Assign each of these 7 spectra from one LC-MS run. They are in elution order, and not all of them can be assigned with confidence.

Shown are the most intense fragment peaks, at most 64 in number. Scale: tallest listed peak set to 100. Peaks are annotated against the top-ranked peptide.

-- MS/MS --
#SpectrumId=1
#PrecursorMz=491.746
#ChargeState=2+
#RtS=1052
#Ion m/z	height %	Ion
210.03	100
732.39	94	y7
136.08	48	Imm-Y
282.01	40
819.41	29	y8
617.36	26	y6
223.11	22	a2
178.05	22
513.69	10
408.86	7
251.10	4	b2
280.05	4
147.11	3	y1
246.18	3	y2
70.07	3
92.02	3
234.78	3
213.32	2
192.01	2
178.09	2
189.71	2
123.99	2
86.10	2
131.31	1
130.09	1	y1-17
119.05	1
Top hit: YSDGQSVVK
Certainty: 90%
Mods: none; Theoretical neutral mass: 981.4767 Da; Bond coverage: 5 of 8; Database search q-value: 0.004; Order not fixed by the main ion series: G4-V7

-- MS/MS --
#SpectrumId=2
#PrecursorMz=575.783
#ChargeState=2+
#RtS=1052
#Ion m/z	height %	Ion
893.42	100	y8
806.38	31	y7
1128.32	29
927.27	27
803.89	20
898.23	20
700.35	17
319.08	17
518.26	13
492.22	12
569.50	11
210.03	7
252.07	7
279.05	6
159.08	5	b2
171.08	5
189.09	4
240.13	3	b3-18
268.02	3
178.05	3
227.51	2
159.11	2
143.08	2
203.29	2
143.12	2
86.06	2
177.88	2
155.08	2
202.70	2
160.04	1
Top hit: ASVSSETQDVK
Certainty: 65%

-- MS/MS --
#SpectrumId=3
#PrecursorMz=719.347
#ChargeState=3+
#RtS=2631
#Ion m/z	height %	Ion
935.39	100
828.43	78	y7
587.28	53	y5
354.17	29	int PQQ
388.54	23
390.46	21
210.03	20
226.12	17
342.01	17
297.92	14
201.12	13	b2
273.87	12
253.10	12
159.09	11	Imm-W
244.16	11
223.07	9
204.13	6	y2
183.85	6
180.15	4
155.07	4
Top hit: VTWVSGDETPQQLQYGYGK
Certainty: 60%

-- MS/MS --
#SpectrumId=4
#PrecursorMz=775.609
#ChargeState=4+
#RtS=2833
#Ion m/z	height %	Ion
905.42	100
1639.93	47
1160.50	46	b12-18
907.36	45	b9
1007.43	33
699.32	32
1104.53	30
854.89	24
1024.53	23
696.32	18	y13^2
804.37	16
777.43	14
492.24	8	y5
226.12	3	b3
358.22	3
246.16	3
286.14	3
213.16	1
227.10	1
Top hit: APGTC[+57.0215]DFTGVATITTTNPSHGTC[+57.0215]LFSSNGK
Certainty: 60%

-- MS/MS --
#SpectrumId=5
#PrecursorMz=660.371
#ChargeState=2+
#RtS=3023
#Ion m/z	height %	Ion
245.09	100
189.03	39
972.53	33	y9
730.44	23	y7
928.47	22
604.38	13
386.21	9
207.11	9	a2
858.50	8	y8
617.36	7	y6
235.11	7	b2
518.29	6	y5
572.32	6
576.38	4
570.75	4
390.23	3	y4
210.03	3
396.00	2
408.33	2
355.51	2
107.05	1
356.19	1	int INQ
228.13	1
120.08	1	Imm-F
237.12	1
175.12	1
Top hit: SFINQLVQGSVK
Certainty: 99%
Mods: none; Theoretical neutral mass: 1318.7245 Da; Bond coverage: 7 of 11; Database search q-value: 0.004; Order not fixed by the main ion series: S1-F2, G9-K12

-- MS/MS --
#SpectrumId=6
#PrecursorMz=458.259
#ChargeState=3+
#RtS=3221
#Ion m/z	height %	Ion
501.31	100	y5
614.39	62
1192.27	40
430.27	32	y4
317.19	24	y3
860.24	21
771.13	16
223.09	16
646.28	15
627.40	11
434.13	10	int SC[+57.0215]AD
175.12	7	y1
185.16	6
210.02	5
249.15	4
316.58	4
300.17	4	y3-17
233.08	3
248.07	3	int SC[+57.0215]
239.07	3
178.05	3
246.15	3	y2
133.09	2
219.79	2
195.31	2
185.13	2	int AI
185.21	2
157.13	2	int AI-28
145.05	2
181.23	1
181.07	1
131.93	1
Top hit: LISC[+57.0215]ADIVAIAAR
Certainty: 80%
Could also be: LISC[+57.0215]ADVIAIAAR (5%)
These differ by one swap of neighbours.

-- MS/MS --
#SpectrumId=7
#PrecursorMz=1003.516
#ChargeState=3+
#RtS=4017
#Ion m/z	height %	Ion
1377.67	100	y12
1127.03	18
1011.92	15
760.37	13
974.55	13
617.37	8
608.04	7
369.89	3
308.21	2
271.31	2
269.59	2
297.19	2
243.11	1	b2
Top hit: NQIDLLSILQGADIHPDGESYDLVNIR
Certainty: 60%

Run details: Enzyme used for proteolysis: trypsin. Mass spectrometer: Q Exactive.